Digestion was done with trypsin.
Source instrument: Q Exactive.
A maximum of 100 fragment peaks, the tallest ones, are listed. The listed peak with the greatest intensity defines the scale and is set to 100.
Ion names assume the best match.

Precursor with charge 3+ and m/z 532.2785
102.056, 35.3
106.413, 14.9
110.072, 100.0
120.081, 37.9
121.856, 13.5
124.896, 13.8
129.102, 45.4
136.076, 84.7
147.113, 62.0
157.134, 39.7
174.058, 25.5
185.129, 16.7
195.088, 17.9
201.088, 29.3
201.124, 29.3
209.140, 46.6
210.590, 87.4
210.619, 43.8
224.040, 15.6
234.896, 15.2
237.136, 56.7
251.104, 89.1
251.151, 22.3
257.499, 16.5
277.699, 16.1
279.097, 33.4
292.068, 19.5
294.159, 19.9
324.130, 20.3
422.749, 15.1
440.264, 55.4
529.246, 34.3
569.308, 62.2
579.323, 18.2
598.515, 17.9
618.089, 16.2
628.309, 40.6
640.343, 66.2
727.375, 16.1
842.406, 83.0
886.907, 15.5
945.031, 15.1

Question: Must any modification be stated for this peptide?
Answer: None to report.

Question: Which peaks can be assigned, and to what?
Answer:
102.056	imm(E)
110.072	imm(H)
129.102	y1-H2O
136.076	imm(Y)
147.113	y1
157.134	internal-LA-CO
185.129	internal-LA
195.088	internal-GH
201.088	internal-AE
209.140	internal-HV-CO
237.136	internal-HV
251.104	a2
251.151	internal-IH
279.097	b2
294.159	internal-GHV
324.130	internal-EGH
440.264	y4
529.246	b4
569.308	y5
628.309	b5
640.343	y6
727.375	b6
842.406	b7

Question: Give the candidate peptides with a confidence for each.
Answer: DYIHVVDLAEGHVK (confidence 99%)

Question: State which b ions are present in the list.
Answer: b2, b4, b5, b6 and b7.

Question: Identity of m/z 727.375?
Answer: m/z 727.375 is labelled b6, which refers to the first 6 residues (DYIHVV), charge 1+.

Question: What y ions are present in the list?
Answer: y1, y4, y5 and y6.